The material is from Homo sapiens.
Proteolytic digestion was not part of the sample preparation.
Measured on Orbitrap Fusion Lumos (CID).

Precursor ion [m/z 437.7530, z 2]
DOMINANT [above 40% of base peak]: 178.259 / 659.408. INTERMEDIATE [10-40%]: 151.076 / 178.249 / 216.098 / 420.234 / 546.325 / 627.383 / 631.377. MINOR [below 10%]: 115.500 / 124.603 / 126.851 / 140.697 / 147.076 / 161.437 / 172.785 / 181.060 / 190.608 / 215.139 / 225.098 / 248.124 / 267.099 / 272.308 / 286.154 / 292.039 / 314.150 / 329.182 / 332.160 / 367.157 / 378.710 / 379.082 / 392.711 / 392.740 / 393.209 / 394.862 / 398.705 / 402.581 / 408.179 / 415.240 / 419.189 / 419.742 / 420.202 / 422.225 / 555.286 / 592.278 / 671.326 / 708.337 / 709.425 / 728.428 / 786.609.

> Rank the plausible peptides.
SQIKGLTGA
Confidence in the match: confident, 99%

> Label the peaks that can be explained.
147.076 is y2; 216.098 is b2; 248.124 is y3; 329.182 is b3; 546.325 is y6; 627.383 is b6; 659.408 is y7; 728.428 is b7

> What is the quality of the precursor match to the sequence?
The m/z calculates to 437.7533, so the error is -0.6 ppm.